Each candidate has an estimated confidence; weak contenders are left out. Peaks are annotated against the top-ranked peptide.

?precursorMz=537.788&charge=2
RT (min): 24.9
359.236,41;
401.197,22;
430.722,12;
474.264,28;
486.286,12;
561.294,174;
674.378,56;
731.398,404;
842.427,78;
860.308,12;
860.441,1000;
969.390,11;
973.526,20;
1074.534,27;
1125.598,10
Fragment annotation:
  731.398 y7
  860.441 y8 +E
  430.722 y8++
  973.526 y9 +I
  842.427 y8-H2O
Sequences that fit:
- TIEEAITAAR (fairly high, 90%)
Theoretical neutral mass: 1073.5717 Da
Matched intensity: 79%
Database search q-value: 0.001
Protein match: Folylpolyglutamate synthase (PDIGIT_LOCUS9073, A0A9W4UHD6)
Residues: 491-500
Protein's organism: Periconia digitata
Order not shown by the fragments: E4-R10

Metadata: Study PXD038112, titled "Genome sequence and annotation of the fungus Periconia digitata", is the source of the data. Organism(s): Periconia digitata. Digested with trypsin. Measurements were performed with timsTOF Pro as the instrument.